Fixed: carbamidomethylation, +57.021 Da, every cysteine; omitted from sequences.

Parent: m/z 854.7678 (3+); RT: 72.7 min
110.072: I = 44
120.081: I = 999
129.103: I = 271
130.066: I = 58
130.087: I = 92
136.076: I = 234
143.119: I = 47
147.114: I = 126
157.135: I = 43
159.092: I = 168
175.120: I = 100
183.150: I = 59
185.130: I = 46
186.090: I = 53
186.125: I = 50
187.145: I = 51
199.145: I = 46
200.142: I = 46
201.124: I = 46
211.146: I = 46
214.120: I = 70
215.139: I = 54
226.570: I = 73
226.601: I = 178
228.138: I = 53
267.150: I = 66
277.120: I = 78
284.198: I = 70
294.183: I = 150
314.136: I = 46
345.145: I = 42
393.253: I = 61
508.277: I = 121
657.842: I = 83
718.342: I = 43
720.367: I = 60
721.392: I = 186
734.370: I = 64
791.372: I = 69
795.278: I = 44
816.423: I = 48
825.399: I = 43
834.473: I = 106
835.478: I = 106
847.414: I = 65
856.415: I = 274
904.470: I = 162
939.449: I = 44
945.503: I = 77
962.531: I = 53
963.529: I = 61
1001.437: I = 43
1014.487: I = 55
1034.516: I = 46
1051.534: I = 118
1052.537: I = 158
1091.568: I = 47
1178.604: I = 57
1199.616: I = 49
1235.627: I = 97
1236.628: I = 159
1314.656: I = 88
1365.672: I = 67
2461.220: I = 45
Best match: KQWYGAGLFFEGSEQINVDVFK - 99%
Molecular formula: C121H172N28O34
Precursor mass error: +8.8 ppm
Intensity explained: 58%
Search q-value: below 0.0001
From protein: Transmembrane protein, putative (DUF1118) (RIQ2, Q94F10)
Observed mass: 2561.282 Da
Residues whose order the peaks leave open: K1-A6, F10-E11, N17-V18
Fragment assignments:
110.072: I = 44 (n/a)
120.081: I = 999 (F immonium)
129.103: I = 271 (y1-H2O)
130.066: I = 58 (n/a)
130.087: I = 92 (y1-NH3)
136.076: I = 234 (Y immonium)
143.119: I = 47 (n/a)
147.114: I = 126 (y1)
157.135: I = 43 (n/a)
159.092: I = 168 (W immonium)
175.120: I = 100 (n/a)
183.150: I = 59 (n/a)
185.130: I = 46 (n/a)
186.090: I = 53 (n/a)
186.125: I = 50 (internal-NV-CO)
187.145: I = 51 (n/a)
199.145: I = 46 (n/a)
200.142: I = 46 (n/a)
201.124: I = 46 (n/a)
211.146: I = 46 (n/a)
214.120: I = 70 (internal-NV)
215.139: I = 54 (n/a)
226.570: I = 73 (n/a)
226.601: I = 178 (n/a)
228.138: I = 53 (n/a)
267.150: I = 66 (n/a)
277.120: I = 78 (internal-FE)
284.198: I = 70 (n/a)
294.183: I = 150 (y2)
314.136: I = 46 (n/a)
345.145: I = 42 (n/a)
393.253: I = 61 (y3)
508.277: I = 121 (y4)
657.842: I = 83 (n/a)
718.342: I = 43 (n/a)
720.367: I = 60 (n/a)
721.392: I = 186 (y6)
734.370: I = 64 (b6)
791.372: I = 69 (b7)
795.278: I = 44 (n/a)
816.423: I = 48 (n/a)
825.399: I = 43 (n/a)
834.473: I = 106 (y7)
835.478: I = 106 (y7 13C)
847.414: I = 65 (n/a)
856.415: I = 274 (n/a)
904.470: I = 162 (b8)
939.449: I = 44 (n/a)
945.503: I = 77 (y8-NH3)
962.531: I = 53 (y8)
963.529: I = 61 (y8 13C)
1001.437: I = 43 (n/a)
1014.487: I = 55 (n/a)
1034.516: I = 46 (b9-NH3)
1051.534: I = 118 (b9)
1052.537: I = 158 (n/a)
1091.568: I = 47 (y9)
1178.604: I = 57 (y10)
1199.616: I = 49 (n/a)
1235.627: I = 97 (y11)
1236.628: I = 159 (n/a)
1314.656: I = 88 (n/a)
1365.672: I = 67 (n/a)
2461.220: I = 45 (n/a)

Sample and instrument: Origin (species): Arabidopsis thaliana. Sample conditions: strain: Col-0; genotype: wild type; treatment: 15N metabolic labelling. The peptides come from proteins digested with trypsin. Acquisition: HCD on Orbitrap Exploris 240.